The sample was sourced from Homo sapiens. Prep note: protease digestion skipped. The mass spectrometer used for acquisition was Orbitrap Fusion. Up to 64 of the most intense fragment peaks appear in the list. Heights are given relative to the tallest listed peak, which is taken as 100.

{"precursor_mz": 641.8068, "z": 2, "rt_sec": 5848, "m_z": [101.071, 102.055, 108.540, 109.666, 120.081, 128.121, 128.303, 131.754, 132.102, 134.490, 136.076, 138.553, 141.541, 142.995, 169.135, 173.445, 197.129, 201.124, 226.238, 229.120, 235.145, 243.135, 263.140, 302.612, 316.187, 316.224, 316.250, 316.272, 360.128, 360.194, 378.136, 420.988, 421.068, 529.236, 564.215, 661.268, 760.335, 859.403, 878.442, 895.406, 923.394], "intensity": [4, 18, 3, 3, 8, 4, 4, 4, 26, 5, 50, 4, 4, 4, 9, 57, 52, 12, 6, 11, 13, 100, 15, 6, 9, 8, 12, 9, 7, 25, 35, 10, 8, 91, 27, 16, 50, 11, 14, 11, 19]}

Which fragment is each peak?
  102.055 E immonium
  132.102 y1
  136.076 Y immonium
  169.135 int PV-CO
  197.129 int PV
  201.124 int VE-CO
  229.120 int VE
  235.145 int VY-CO
  243.135 y2-H2O
  263.140 int VY
  360.194 int PVY
  378.136 b3
  564.215 b4
  661.268 b5
  760.335 b6
  859.403 b7-CH4SO
  895.406 a7
  923.394 b7

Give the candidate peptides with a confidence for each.
TEM(ox)WPVYVEL, very high